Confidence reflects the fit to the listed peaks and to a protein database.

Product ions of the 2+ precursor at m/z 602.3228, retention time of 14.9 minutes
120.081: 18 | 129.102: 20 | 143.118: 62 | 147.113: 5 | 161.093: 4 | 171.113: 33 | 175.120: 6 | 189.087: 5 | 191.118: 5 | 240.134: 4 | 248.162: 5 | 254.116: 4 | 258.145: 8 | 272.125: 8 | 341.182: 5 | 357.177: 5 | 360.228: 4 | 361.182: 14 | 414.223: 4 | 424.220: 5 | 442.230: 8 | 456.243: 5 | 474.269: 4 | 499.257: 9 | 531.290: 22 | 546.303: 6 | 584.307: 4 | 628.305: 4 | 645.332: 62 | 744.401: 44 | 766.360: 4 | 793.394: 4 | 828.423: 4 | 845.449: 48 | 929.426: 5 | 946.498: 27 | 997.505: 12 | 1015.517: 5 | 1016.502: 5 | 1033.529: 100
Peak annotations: 175.12: y1; 361.18: y3; 474.27: y4; 531.29: y5; 645.33: y6; 744.40: y7; 845.45: y8; 946.50: y9; 1033.53: y10; 171.11: b2; 258.15: b3; 628.31: y6-17; 828.42: y8-17; 414.22: y8-18^2; 1015.52: y10-18; 1016.50: y10-17; 240.13: b3-18; 341.18: b4-18; 442.23: b5-18; 143.12: a2; 161.09: internal ST-28; 189.09: internal ST; 357.18: internal GIGE
Candidate: AVSTTVNGIGER
Confidence: secure
Chemical formula: C49H86N16O19; Theoretical neutral mass: 1202.6255 Da; Precursor mass error: +4.6 ppm; Share of listed intensity explained: 80%; Bond coverage: 9 of 11; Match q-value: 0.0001; Protein match: 2-oxosuberate synthase, first step (aksA, Q6M0W5); Precursor neutral mass: 1202.631 Da; Residues whose order the peaks leave open: A1-V2, G10-E11

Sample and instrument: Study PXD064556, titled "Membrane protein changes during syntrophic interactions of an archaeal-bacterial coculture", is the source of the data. The study's record names Nitratidesulfovibrio vulgaris str. Hildenborough and Methanococcus maripaludis S2. The sample: treatment: monoculture; material: whole cells; medium: CCMA medium, anaerobic, 37 °C; time: stationary phase. The protease here was trypsin. Spectra were acquired by HCD fragmentation; the instrument was Orbitrap Exploris 480.